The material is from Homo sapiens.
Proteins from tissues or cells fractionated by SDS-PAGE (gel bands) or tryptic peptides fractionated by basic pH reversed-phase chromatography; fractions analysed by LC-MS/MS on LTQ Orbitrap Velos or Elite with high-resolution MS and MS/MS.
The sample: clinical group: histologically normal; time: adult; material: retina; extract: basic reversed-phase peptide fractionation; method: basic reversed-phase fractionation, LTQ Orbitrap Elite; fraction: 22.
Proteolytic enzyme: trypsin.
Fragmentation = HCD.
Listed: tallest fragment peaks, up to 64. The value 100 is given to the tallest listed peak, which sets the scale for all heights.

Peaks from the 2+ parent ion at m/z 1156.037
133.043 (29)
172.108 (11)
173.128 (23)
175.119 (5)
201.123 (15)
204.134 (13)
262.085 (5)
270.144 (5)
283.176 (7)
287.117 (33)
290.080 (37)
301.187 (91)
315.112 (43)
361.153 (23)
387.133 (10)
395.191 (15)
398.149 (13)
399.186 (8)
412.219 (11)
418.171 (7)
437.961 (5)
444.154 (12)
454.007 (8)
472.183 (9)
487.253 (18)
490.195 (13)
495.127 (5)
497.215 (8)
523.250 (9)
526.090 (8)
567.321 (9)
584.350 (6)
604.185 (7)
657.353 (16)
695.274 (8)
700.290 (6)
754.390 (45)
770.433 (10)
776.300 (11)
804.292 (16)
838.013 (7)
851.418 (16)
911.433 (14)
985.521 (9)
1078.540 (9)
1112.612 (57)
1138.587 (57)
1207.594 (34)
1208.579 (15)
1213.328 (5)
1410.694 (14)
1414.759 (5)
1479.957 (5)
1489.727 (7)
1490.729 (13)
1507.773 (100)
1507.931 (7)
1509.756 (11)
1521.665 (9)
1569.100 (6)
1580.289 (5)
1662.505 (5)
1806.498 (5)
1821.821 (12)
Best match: TVC[+57.0215]EPGC[+57.0215]PPAEQSQLGLGEPGK (high, 90%)
Modified residues: carbamidomethylation on C3 and carbamidomethylation on C7; Formula: C96H155N27O35S2; Monoisotopic mass: 2310.0620 Da; Explained intensity: 58%; Bonds covered: 10 of 21; Neutral mass: 2310.059 Da; Residues whose order the peaks leave open: T1-V2, P5-C7, P8-Q12, S13-Q14, G16-L17, G18-E19, G21-K22
Interpreted peaks:
133.043 (29) [immonium C(cam)]
172.108 (11) [?]
173.128 (23) [a2]
175.119 (5) [?]
201.123 (15) [b2]
204.134 (13) [y2]
262.085 (5) [C[+57.0215]E-28 internal]
270.144 (5) [?]
283.176 (7) [y3-18]
287.117 (33) [?]
290.080 (37) [C[+57.0215]E internal]
301.187 (91) [y3]
315.112 (43) [PGC[+57.0215] internal]
361.153 (23) [b3]
387.133 (10) [C[+57.0215]EP internal]
395.191 (15) [PPAE internal]
398.149 (13) [?]
399.186 (8) [?]
412.219 (11) [y4-18]
418.171 (7) [?]
437.961 (5) [?]
444.154 (12) [C[+57.0215]EPG internal]
454.007 (8) [?]
472.183 (9) [b4-18]
487.253 (18) [y5]
490.195 (13) [b4]
495.127 (5) [?]
497.215 (8) [?]
523.250 (9) [PPAEQ internal]
526.090 (8) [?]
567.321 (9) [?]
584.350 (6) [?]
604.185 (7) [?]
657.353 (16) [y7]
695.274 (8) [?]
700.290 (6) [?]
754.390 (45) [y15^2]
770.433 (10) [y8]
776.300 (11) [a7]
804.292 (16) [b7]
838.013 (7) [?]
851.418 (16) [?]
911.433 (14) [y18^2]
985.521 (9) [y10]
1078.540 (9) [?]
1112.612 (57) [?]
1138.587 (57) [?]
1207.594 (34) [?]
1208.579 (15) [?]
1213.328 (5) [?]
1410.694 (14) [?]
1414.759 (5) [?]
1479.957 (5) [?]
1489.727 (7) [?]
1490.729 (13) [y15-17]
1507.773 (100) [y15]
1507.931 (7) [?]
1509.756 (11) [?]
1521.665 (9) [?]
1569.100 (6) [?]
1580.289 (5) [?]
1662.505 (5) [?]
1806.498 (5) [?]
1821.821 (12) [?]